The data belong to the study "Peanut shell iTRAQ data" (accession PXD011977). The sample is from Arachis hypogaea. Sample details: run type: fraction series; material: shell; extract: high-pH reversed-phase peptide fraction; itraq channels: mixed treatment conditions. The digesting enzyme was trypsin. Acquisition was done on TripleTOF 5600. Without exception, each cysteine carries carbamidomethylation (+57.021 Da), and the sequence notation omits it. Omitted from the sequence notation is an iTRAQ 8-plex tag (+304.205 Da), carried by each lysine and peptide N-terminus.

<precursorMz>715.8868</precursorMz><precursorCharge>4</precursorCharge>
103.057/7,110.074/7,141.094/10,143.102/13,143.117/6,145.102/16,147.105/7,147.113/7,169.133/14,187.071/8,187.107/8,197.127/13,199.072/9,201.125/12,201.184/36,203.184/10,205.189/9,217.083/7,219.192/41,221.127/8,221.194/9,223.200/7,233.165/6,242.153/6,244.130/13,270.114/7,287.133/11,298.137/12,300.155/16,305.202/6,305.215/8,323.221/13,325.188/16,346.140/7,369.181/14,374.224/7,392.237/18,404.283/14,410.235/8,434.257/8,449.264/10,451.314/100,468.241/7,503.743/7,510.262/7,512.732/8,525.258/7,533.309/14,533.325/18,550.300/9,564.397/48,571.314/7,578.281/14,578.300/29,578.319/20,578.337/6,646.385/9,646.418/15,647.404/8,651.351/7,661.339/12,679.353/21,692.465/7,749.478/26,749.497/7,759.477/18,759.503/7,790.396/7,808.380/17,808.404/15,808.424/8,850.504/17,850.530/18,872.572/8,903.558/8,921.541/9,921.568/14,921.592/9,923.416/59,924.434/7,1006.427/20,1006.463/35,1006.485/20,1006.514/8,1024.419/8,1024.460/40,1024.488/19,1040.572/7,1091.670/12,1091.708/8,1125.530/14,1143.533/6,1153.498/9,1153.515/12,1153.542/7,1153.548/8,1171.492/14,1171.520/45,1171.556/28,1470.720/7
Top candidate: SGETEDTFIADLSVGLATGQIK [very high]
PTMs: only the fixed ones
Elemental formula: C111[13C]14H206N30[15N]2O43
Calculated mass: 2859.5327 Da
Precursor mass error: -5.1 ppm
Intensity explained: 39%
Bond coverage: 15 of 21
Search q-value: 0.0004
Precursor neutral mass: 2859.518 Da
Order not shown by the fragments: I9-V14, G15-L16
Identified fragments:
287.133: int. TGQ
300.155: int. IAD
392.237: b1
449.264: b2
451.314: y1
550.300: a3
564.397: y2
578.300: b3
661.339: b4-18
679.353: b4
692.465: y3
749.478: y4
790.396: b5-18
808.404: b5
850.530: y5
903.558: y6-18
921.568: y6
923.416: b6
1006.463: b7-18
1024.460: b7
1091.670: y8
1153.542: b8-18
1171.556: b8